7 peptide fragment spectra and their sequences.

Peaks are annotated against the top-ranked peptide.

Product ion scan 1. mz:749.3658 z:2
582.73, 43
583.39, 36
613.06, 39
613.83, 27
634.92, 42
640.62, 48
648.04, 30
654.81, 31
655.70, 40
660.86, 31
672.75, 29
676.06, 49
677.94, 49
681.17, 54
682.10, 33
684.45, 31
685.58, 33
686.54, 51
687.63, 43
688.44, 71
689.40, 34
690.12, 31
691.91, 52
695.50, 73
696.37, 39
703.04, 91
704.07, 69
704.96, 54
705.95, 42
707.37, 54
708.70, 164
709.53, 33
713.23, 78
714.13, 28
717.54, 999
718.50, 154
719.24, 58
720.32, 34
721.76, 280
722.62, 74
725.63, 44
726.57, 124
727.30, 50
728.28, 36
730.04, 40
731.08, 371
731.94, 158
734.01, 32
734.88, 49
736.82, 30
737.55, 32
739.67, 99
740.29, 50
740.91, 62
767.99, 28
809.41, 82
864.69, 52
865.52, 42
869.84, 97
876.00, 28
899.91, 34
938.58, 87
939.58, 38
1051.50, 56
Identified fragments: 809.41 -> y6 | 938.58 -> y7 | 1051.50 -> y8 | 939.58 -> y7 M+1
Candidates:
#1 M[+15.9949]ADLLEKETFER - 90%
Calculated monoisotopic mass: 1496.7181 Da; Share of listed intensity explained: 5%; Bond coverage: 3 of 11; From protein: Adenylosuccinate synthetase (purA, P65884); Neutral mass: 1496.717 Da

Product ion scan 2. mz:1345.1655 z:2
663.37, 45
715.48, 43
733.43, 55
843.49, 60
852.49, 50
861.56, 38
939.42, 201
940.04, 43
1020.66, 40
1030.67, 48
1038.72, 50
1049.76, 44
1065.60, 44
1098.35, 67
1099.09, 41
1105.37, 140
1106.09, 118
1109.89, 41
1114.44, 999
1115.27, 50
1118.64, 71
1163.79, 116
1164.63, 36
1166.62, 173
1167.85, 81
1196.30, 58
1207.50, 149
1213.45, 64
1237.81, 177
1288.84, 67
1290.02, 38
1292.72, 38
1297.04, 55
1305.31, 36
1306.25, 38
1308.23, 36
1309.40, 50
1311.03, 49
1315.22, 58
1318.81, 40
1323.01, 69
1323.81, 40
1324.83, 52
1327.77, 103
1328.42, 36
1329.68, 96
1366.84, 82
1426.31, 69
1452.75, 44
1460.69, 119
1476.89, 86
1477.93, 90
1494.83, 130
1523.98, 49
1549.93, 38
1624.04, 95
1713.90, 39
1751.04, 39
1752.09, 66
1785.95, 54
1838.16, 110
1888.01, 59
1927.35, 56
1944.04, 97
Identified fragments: 852.49 -> y8 | 939.42 -> y9 | 1038.72 -> y10 | 1166.62 -> y12 | 1237.81 -> y13 | 1366.84 -> y14 | 1494.83 -> y15 | 1785.95 -> y17 | 1944.04 -> y19 | 1065.60 -> y20^2 | 1114.44 -> y21^2 | 1163.79 -> y22^2 | 1207.50 -> y23^2 | 1288.84 -> y24^2 | 1452.75 -> b12 | 1523.98 -> b13 | 1751.04 -> b16 | 1838.16 -> b17 | 1020.66 -> y10-H2O | 1476.89 -> y15-H2O | 1477.93 -> y15-NH3 | 1105.37 -> y21-H2O^2 | 1049.76 -> b9-H2O
Candidates:
#1 LYSVPWGTYKQEAGAVSGTGNQTFK - 99%
Calculated monoisotopic mass: 2688.3184 Da; Share of listed intensity explained: 56%; Bond coverage: 14 of 24; Neutral mass: 2688.316 Da

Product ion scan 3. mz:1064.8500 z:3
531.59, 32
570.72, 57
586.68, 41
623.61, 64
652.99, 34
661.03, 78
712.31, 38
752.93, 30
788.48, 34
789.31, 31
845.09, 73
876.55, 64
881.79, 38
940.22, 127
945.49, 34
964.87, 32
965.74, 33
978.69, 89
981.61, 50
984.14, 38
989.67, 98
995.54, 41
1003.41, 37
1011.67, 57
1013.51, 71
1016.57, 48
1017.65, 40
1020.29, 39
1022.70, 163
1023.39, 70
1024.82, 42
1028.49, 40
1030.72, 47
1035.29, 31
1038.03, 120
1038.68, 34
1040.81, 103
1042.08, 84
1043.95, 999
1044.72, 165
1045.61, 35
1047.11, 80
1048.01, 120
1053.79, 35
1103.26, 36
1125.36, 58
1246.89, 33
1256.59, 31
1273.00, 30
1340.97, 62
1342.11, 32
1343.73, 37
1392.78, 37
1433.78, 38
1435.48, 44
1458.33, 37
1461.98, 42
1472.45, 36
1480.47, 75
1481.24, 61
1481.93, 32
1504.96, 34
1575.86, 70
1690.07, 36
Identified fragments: 876.55 -> y8 | 989.67 -> y9 | 1461.98 -> y14 | 1575.86 -> y15 | 845.09 -> y16^2 | 1340.97 -> y25^2 | 940.22 -> y26^3 | 945.49 -> b8 | 1433.78 -> b12 | 1480.47 -> b27^2 | 1343.73 -> y13-NH3
Candidates:
#1 M[+15.9949]IDHGM[+15.9949]NNVEFIAINTDGQALNLSKAESK - 98%
Calculated monoisotopic mass: 3191.5227 Da; Share of listed intensity explained: 16%; Bond coverage: 10 of 28; Neutral mass: 3191.528 Da

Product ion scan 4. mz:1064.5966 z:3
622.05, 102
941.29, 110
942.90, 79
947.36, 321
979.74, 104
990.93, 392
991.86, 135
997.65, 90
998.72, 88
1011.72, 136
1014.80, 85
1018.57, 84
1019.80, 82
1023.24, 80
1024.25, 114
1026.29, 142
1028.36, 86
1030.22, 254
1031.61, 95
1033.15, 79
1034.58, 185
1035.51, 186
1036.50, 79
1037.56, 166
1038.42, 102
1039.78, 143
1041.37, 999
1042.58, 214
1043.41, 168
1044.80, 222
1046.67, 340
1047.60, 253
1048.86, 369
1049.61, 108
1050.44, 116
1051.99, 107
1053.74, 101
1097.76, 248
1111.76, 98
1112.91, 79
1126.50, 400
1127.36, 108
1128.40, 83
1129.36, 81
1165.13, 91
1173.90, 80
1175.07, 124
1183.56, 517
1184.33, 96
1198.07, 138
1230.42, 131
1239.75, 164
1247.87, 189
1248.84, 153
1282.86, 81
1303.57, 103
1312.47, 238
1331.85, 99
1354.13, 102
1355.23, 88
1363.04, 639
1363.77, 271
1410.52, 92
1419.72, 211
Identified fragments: 947.36 -> y19^2 | 990.93 -> y20^2 | 1041.37 -> y21^2 | 1183.56 -> y24^2 | 1247.87 -> y25^2 | 1312.47 -> y26^2 | 1363.04 -> y27^2 | 1111.76 -> b11 | 1097.76 -> b22^2 or y22^2 | 1112.91 -> b11 M+1
Candidates:
#1 ALGLITEENGITSPSAIVGLEKGIPTVVGVEK - 90%
Calculated monoisotopic mass: 3190.7701 Da; Share of listed intensity explained: 33%; Bond coverage: 7 of 31; From protein: Pyruvate kinase (pyk, Q99TG5); Neutral mass: 3190.768 Da

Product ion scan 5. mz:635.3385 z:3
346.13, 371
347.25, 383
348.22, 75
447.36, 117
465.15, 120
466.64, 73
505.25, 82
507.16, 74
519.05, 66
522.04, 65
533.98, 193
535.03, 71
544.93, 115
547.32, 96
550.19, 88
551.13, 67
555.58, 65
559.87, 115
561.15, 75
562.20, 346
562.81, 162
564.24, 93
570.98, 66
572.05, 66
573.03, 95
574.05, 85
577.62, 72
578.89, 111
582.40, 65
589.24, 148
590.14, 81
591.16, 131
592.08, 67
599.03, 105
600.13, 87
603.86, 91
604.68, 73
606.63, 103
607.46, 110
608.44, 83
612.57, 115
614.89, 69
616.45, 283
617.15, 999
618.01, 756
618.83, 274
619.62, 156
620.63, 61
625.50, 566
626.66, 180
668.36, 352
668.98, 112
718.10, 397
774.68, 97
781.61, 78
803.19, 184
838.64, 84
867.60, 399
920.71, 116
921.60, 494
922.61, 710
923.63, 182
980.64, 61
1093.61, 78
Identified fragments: 505.25 -> y9^2 | 533.98 -> y10^2 | 562.20 -> y11^2 | 718.10 -> y14^2 | 774.68 -> y15^2 | 803.19 -> y16^2 | 867.60 -> y17^2 | 578.89 -> y17^3 | 616.45 -> y18^3 | 781.61 -> b8 | 838.64 -> b9 | 668.36 -> b7 or y13^2
Candidates:
#1 GIEGLVVIGGDGSYRGAQR - 99%
Calculated monoisotopic mass: 1902.9912 Da; Share of listed intensity explained: 23%; Bond coverage: 8 of 18; From protein: ATP-dependent 6-phosphofructokinase (pfkA, P65694); Neutral mass: 1902.994 Da

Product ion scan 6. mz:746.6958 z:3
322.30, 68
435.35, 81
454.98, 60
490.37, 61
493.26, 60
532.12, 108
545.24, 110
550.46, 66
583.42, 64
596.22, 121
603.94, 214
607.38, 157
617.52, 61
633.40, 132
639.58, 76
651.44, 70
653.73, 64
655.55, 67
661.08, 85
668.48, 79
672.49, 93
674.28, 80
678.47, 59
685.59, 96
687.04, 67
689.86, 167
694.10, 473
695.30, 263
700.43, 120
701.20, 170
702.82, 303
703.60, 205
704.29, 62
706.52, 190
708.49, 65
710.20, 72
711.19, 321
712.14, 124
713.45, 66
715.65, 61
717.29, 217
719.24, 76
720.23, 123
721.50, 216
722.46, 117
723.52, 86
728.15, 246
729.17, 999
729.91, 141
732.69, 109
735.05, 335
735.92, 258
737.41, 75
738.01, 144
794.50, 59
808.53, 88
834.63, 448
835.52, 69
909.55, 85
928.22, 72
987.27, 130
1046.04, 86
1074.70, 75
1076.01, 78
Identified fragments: 322.30 -> y2 | 435.35 -> y3 | 550.46 -> y4 | 607.38 -> y5 | 721.50 -> y6 | 834.63 -> y7 | 713.45 -> b6 | 702.82 -> b12^2 | 583.42 -> b5-NH3 | 694.10 -> b12-H2O^2 | 722.46 -> y6 M+1 | 835.52 -> y7 M+1
Candidates:
#1 QVEKDLEM[+15.9949]SDNVLNGDLFR - 99%
Calculated monoisotopic mass: 2237.0634 Da; Share of listed intensity explained: 23%; Bond coverage: 7 of 18; From protein: Lipoteichoic acid synthase (ltaS, Q99VQ4); Neutral mass: 2237.066 Da

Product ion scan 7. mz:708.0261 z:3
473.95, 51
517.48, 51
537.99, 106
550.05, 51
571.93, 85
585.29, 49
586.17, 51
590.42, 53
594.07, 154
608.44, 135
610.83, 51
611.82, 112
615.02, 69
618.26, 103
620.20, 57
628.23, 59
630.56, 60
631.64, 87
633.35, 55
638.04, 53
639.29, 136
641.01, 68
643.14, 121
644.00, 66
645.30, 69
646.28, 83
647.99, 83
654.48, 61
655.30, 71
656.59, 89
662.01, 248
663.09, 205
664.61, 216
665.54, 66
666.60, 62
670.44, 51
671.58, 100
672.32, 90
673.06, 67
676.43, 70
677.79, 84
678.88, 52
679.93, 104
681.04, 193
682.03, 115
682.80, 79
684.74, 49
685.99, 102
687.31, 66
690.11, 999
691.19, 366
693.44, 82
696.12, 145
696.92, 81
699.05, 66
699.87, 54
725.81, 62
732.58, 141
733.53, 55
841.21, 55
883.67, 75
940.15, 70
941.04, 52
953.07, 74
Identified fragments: 585.29 -> y5 | 732.58 -> y6 | 639.29 -> b11^2 | 696.12 -> b12^2 | 733.53 -> y6 M+1
Candidates:
#1 ISEIEKM[+15.9949]EEDGLFEVLPK - 90%
Calculated monoisotopic mass: 2121.0551 Da; Share of listed intensity explained: 8%; Bond coverage: 3 of 17; From protein: Small ribosomal subunit protein uS2 (rpsB, P66543); Neutral mass: 2121.056 Da

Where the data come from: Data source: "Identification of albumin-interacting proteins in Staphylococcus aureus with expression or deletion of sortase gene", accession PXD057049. Sample origin: Staphylococcus aureus. Enzymatic digestion was performed using trypsin. These are CID spectra acquired on LTQ Orbitrap Elite. Fragment m/z values are accurate only to about 0.5.